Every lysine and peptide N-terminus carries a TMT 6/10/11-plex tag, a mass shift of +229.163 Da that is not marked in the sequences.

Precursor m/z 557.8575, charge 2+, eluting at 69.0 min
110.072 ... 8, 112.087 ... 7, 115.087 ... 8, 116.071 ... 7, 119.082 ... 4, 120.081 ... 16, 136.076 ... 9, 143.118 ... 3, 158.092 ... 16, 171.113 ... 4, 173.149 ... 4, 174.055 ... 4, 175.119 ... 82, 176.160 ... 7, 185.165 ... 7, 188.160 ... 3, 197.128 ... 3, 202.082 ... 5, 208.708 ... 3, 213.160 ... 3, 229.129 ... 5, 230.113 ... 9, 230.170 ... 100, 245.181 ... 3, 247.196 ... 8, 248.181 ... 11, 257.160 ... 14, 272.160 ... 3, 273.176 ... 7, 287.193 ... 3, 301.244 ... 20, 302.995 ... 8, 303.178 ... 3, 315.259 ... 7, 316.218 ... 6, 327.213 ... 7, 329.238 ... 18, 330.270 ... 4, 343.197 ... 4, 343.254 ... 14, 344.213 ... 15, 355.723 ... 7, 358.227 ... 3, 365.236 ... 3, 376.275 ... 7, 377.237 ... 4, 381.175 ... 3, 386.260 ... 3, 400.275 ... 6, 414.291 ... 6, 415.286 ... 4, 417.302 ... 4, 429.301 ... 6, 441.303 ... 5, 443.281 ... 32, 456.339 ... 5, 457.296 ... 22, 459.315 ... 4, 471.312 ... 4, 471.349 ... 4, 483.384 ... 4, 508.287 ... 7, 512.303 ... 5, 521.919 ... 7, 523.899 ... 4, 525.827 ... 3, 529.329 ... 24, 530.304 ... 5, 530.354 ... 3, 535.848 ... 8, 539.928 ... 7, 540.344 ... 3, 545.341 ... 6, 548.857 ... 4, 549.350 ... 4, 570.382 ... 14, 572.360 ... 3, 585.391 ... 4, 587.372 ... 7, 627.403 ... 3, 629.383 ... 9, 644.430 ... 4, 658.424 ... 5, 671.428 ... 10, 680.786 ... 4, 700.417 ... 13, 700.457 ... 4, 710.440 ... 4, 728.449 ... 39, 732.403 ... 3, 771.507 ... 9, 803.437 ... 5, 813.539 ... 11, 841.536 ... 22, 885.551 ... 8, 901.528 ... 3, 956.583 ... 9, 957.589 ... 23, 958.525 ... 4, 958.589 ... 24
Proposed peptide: NLLTGLVR (99%)
Monoisotopic mass: 1113.7073 Da
Matched intensity: 44%
Species: Equus caballus
Measured neutral mass: 1113.700 Da
Peak labels:
230.17 intact tag
175.12 y1
728.45 b5
457.30 b2
841.54 b6
158.09 y1-NH3
344.21 b1
257.16 y2-NH3
570.38 b3
813.54 a6
671.43 b4
771.51 y7
112.09 imm(R-NH3)
273.18 y5++
545.34 y5
316.22 a1
429.30 a2
658.42 y6
549.35 precursor-NH3++
548.86 precursor-H2O++
710.44 b5-H2O
700.46 a5
386.26 y7++
272.16 internal LTG

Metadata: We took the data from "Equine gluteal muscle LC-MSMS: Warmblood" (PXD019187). Organism: Equus caballus. Recorded for this sample: strain: Warmblood; material: gluteus medius muscle; mixed groups: myofibrillar myopathy and control horses in one TMT10 set; extract: RIPA buffer protein extract, tryptic peptides. Protein digestion was performed with trypsin. The instrument used was Q Exactive HF.